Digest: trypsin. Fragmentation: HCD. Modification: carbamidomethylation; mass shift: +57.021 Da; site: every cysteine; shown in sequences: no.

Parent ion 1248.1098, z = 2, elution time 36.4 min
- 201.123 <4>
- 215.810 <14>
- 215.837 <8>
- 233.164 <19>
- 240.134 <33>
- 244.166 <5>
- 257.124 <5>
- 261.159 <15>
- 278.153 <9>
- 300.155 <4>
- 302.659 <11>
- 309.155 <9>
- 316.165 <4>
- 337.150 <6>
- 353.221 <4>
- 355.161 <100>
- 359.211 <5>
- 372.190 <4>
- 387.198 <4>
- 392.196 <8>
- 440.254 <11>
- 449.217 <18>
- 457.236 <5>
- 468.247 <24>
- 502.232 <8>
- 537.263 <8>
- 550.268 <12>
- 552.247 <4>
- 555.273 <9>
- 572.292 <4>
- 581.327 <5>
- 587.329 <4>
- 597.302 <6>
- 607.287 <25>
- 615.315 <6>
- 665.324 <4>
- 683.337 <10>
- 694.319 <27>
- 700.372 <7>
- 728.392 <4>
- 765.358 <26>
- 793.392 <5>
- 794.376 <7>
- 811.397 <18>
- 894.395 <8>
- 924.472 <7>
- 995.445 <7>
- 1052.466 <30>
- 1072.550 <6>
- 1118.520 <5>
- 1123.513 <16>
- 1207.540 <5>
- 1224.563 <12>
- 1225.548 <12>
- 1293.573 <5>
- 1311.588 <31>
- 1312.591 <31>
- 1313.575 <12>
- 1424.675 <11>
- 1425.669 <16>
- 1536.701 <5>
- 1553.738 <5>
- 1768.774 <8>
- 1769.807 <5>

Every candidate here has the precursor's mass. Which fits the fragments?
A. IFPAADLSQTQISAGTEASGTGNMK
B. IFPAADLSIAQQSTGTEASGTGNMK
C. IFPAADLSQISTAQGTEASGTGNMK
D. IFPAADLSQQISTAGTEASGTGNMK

Answer: D

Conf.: 99%
Peak assignments: 233.16 (a2), 240.13 (int. PAA), 261.16 (b2), 278.15 (y2), 300.16 (int. ADL), 316.17 (int. FPA), 355.16 (int. PAAD), 392.20 (y3), 449.22 (y4), 468.25 (int. PAADL), 550.27 (y5), 555.27 (int. PAADLS), 597.30 (b6-H2O), 607.29 (y6), 615.32 (b6), 694.32 (y7), 728.39 (b7), 765.36 (y8), 894.40 (y9), 995.45 (y10), 1052.47 (y11), 1123.51 (y12), 1207.54 (y13-NH3), 1224.56 (y13), 1293.57 (y14-H2O), 1311.59 (y14), 1312.59 (y14 13C), 1424.68 (y15), 1425.67 (y15 13C)